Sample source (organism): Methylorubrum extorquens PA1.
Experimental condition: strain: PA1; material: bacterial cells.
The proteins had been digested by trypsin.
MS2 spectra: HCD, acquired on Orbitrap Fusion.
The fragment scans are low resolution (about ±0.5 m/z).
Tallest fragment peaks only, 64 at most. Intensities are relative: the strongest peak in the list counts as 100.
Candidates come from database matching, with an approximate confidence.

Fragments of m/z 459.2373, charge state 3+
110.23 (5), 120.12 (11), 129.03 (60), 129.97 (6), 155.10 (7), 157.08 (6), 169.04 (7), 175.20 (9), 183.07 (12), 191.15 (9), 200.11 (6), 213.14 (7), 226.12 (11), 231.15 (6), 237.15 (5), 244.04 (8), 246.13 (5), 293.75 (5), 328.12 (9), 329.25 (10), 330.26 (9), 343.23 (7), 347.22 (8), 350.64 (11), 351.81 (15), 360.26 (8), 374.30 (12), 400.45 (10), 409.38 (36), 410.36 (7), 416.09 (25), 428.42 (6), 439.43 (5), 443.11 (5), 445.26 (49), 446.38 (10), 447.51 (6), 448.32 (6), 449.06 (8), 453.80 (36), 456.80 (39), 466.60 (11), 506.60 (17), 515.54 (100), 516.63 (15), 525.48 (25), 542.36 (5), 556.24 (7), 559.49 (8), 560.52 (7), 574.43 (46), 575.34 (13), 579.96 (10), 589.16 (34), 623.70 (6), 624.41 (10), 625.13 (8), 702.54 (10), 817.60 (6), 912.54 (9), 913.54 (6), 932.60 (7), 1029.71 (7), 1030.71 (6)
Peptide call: KAFPDDKEAQAR
Estimated confidence: 99%
Close rivals: n/a
Modified residues: none
Chemical formula: C59H94N18O20
Theoretical neutral mass: 1374.6892 Da
Error: +0.6 ppm
Intensity explained: 51%
Cleavages seen: 11 of 11
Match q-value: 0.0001
Source protein: Cytochrome c-type biogenesis protein CcmI (Mchl_1683, B7KTL9)
Organism: Methylorubrum extorquens
Fragment matches:
175.20,y1
246.13,y2
374.30,y3
445.26,y4
574.43,y5
702.54,y6
351.81,y6²⁺
817.60,y7
409.38,y7²⁺
932.60,y8
1029.71,y9
515.54,y9²⁺
589.16,y10²⁺
624.41,y11²⁺
200.11,b2
347.22,b3
559.49,b5
157.08,y1-H2O
400.45,y7-H2O²⁺
579.96,y10-H2O²⁺
183.07,b2-NH3
542.36,b5-NH3
466.60,b8²⁺ or y8²⁺
120.12,F immonium
446.38,y4 iso1
575.34,y5 iso1